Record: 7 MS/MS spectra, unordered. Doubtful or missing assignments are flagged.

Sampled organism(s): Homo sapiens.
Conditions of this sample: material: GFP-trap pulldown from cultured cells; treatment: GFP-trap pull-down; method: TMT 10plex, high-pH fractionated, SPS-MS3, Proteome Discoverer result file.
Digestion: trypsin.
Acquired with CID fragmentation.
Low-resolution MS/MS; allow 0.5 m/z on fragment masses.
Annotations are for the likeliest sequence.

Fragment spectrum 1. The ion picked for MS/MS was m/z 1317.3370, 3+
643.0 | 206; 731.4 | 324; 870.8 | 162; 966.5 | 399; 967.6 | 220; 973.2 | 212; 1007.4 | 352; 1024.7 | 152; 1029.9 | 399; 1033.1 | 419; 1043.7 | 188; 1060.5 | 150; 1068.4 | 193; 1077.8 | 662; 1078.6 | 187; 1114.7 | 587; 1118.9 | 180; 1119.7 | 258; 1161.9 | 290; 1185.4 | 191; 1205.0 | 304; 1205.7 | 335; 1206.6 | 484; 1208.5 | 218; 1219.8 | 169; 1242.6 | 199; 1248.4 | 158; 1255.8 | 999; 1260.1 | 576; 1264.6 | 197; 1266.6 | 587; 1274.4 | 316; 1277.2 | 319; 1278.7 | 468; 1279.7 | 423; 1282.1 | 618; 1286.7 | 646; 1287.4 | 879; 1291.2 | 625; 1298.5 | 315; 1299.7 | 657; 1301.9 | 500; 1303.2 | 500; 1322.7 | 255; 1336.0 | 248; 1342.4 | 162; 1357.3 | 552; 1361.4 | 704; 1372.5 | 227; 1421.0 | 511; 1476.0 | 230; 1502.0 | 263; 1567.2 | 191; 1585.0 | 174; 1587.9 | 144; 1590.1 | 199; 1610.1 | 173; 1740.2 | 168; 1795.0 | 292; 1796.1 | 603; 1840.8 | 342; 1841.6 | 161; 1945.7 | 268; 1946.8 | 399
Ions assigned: 643.0 = b10^2+ | 731.4 = b5 | 870.8 = b14^2+ | 1068.4 = b8 or b19-H2O^2+ | 1077.8 = b19^2+ | 1205.7 = y10 | 1372.5 = b24^2+ | 1795.0 = y15
Sequence: [+229.1629]-GISEDSHLESLQDVGQSAAPTFMISPETVTGTGK[+229.1629] with an M+2 precursor
Assignment confidence: toss-up

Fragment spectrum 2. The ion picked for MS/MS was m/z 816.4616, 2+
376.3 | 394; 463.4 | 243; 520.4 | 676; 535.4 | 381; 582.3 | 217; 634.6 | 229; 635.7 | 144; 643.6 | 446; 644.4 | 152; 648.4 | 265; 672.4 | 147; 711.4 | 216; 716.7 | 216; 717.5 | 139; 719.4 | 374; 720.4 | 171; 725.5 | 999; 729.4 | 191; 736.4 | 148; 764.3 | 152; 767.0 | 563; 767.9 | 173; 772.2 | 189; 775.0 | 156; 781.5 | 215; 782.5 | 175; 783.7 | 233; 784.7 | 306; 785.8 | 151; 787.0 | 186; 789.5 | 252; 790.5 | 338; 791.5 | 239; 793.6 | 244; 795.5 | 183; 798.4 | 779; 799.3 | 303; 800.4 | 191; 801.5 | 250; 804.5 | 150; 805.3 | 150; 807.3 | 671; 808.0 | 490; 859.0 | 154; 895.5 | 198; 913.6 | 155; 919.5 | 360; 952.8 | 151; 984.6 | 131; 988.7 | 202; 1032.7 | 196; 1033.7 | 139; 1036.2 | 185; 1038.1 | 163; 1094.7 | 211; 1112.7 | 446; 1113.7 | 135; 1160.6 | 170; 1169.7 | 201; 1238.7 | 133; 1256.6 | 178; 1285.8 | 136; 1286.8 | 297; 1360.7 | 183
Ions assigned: 376.3 = y1 | 463.4 = y2 | 520.4 = y3 | 582.3 = b7-H2O | 648.4 = y4 | 716.7 = y13^2+ | 719.4 = y5 | 720.4 = y5 iso1 | 790.5 = y6 | 807.3 = prec-H2O^2+ | 895.5 = b10-H2O | 913.6 = b10 | 919.5 = y7 | 984.6 = b11 | 1032.7 = y8 | 1033.7 = y8 iso1 | 1094.7 = b12-H2O | 1112.7 = b12 | 1113.7 = b12 iso1 | 1160.6 = y10 | 1169.7 = b13 | 1238.7 = b14-H2O | 1256.6 = b14
Sequence: ISVATGALEAAQGSK[+229.1629]
Assignment confidence: near certain
Formula: C67[13C]4H123N18[15N]O24; Error: -0.4 ppm; Explained intensity: 37%; Bond coverage: 10 of 14

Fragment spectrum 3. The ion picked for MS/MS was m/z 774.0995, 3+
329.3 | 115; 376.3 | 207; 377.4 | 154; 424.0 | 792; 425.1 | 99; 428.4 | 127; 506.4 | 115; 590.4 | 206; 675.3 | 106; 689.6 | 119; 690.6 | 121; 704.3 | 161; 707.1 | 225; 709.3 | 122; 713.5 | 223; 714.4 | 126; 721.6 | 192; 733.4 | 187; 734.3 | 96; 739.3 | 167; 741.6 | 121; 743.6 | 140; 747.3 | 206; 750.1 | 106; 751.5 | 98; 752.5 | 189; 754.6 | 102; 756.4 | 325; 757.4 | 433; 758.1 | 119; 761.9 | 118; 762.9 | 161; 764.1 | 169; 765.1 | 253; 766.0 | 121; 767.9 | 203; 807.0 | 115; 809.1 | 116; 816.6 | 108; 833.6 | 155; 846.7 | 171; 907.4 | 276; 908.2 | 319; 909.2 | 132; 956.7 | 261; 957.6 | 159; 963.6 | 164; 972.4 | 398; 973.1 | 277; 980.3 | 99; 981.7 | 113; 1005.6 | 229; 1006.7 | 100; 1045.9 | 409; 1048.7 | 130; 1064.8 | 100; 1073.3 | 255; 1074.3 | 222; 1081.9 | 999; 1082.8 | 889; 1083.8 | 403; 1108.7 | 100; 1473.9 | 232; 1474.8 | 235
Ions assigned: 376.3 = y1 | 424.0 = y3^2+ | 506.4 = b2 | 707.1 = y8^2+ | 733.4 = y2 | 734.3 = y2 iso1 | 767.9 = prec-H2O^3+ | 807.0 = y10^2+ | 846.7 = y3 | 907.4 = b7 or y13^2+ | 972.4 = b14^2+ or y14^2+ | 1048.7 = y5 | 1108.7 = b9
Sequence: [+229.1629]-FEGGSSLSNYSDLK[+229.1629]K[+229.1629] with an M+1 precursor
Assignment confidence: near certain
Formula: C95[13C]12H170N21[15N]3O32; Explained intensity: 22%; Bond coverage: 8 of 14

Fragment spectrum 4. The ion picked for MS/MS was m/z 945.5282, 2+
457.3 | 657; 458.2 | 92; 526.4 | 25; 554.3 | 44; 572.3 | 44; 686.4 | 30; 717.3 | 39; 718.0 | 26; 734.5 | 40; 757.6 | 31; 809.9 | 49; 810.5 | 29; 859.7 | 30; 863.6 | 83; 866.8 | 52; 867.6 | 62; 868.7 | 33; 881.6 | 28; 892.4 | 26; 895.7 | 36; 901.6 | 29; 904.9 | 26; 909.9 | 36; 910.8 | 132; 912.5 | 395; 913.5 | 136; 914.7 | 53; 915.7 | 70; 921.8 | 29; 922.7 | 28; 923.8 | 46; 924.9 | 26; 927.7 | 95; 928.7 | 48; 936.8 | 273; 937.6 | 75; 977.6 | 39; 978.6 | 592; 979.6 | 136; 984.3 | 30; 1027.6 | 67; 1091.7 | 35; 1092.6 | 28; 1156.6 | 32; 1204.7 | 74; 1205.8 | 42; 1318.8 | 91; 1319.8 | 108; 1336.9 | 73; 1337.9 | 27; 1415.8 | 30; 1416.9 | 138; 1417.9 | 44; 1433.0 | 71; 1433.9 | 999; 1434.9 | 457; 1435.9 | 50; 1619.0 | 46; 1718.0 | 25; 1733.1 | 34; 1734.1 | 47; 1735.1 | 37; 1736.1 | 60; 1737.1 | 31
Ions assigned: 457.3 = y4 | 458.2 = y4 iso1 | 554.3 = y5-H2O | 572.3 = y5 | 686.4 = y6 | 734.5 = b2 | 757.6 = y11^2+ | 863.6 = b3 | 912.5 = y8 | 913.5 = y8 iso1 | 936.8 = prec-H2O^2+ | 978.6 = b4 | 979.6 = b4 iso1 | 1027.6 = y9 | 1091.7 = b5 | 1092.6 = b5 iso1 | 1156.6 = y10 | 1204.7 = b6 | 1205.8 = b6 iso1 | 1318.8 = b7 | 1415.8 = b8-H2O | 1416.9 = b8-NH3 | 1417.9 = b8-NH3 iso1 | 1433.9 = b8 | 1434.9 = b8 iso1 | 1619.0 = b10
Sequence: [+229.1629]-FK[+229.1629]EDLLNN[+0.9840]GQPR
Assignment confidence: near certain
Formula: C78[13C]8H138N20[15N]2O25; Error: +0.3 ppm; Explained intensity: 72%; Bond coverage: 9 of 11

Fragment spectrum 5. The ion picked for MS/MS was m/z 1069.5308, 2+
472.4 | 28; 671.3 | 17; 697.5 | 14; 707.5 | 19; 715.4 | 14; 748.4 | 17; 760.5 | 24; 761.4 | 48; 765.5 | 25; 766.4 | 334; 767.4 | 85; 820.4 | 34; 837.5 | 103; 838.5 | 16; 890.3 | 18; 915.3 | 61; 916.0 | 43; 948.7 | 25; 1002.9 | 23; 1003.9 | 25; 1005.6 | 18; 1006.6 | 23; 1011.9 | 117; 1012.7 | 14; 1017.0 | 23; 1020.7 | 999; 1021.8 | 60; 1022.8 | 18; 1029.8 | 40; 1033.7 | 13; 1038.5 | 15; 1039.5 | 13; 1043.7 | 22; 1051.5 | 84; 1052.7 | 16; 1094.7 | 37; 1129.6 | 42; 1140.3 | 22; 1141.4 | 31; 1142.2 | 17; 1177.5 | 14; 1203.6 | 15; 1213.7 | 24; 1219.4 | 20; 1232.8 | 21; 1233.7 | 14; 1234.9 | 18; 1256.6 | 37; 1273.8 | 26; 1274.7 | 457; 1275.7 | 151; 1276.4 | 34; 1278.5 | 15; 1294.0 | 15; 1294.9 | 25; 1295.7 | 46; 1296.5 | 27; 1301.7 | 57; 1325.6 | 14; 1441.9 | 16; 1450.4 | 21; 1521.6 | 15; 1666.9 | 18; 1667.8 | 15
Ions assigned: 472.4 = b2 | 766.4 = b5-H3PO4 | 767.4 = b5-H3PO4 iso1 | 820.4 = y6-NH3 | 837.5 = y6 | 838.5 = y6 iso1 | 1020.7 = prec-H3PO4^2+ | 1203.6 = b9-H3PO4 | 1256.6 = y10-H2O | 1273.8 = a9 | 1274.7 = y10 | 1275.7 = y10 iso1 | 1301.7 = b9
Sequence: [+229.1629]-QNPQS[+79.9663]PPQDSSVTSK[+229.1629]
Assignment confidence: toss-up

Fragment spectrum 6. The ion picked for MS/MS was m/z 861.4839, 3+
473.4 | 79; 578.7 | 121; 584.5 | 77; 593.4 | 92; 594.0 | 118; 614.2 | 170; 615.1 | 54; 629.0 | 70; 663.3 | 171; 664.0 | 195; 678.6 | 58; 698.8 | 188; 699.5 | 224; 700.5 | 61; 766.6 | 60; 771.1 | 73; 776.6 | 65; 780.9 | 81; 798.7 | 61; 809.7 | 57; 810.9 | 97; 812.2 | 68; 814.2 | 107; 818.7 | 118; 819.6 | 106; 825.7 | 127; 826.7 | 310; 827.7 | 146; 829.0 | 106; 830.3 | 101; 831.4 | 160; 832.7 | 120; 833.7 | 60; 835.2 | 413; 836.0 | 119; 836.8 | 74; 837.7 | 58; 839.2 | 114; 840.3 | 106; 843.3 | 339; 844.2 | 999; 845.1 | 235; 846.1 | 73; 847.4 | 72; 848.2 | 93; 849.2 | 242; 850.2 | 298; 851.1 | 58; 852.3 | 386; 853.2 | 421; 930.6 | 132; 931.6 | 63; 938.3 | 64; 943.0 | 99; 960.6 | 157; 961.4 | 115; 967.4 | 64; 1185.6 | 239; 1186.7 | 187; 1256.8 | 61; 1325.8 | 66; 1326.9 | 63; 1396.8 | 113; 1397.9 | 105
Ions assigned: 473.4 = y2 | 593.4 = y10^2+ | 614.2 = b4 or b10^2+ | 629.0 = y11^2+ | 663.3 = b11^2+ | 678.6 = y12^2+ | 698.8 = b12^2+ | 826.7 = b15^2+ | 930.6 = y7 | 931.6 = y7 iso1 | 1185.6 = y10 | 1186.7 = y10 iso1 | 1256.8 = y11 | 1325.8 = b11 | 1326.9 = b11 iso1 | 1396.8 = b12 | 1397.9 = b12 iso1
Sequence: [+229.1629]-GVIDLAEVEAVAPGTPTMGAPK[+229.1629] with an M+1 precursor
Assignment confidence: very likely
Formula: C109[13C]8H195N25[15N]2O35S; Explained intensity: 23%; Bond coverage: 5 of 21

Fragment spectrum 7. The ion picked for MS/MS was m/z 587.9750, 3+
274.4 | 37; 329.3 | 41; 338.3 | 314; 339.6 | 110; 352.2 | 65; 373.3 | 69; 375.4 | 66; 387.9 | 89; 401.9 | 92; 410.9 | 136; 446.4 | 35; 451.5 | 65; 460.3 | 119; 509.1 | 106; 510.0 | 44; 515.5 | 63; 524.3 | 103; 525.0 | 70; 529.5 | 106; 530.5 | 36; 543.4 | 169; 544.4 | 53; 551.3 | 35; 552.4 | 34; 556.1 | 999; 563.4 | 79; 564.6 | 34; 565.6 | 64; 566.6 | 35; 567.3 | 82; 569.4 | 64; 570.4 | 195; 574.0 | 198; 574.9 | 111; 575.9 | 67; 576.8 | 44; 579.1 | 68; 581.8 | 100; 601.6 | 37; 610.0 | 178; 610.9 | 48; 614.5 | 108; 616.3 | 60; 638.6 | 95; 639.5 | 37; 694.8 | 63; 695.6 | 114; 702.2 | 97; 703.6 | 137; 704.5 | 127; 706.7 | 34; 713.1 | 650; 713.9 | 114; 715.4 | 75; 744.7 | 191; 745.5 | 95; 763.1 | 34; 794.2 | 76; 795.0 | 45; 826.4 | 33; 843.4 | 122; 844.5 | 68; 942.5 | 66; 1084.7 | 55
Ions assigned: 329.3 = b1 | 338.3 = y2 | 339.6 = b4^2+ | 401.9 = b6-H2O^2+ | 410.9 = b6^2+ | 460.3 = b7^2+ | 524.3 = b8^2+ | 563.4 = b3 | 564.6 = b3 iso1 | 574.0 = b9^2+ | 616.3 = y4 | 713.1 = b11^2+ | 715.4 = y5 | 843.4 = y6 | 844.5 = y6 iso1 | 942.5 = y7 | 1084.7 = y9
Sequence: [+229.1629]-VPHN[+0.9840]AAVQVYDYR
Assignment confidence: near certain
Formula: C77[13C]4H121N20[15N]O23; Error: -1.0 ppm; Explained intensity: 33%; Bond coverage: 8 of 12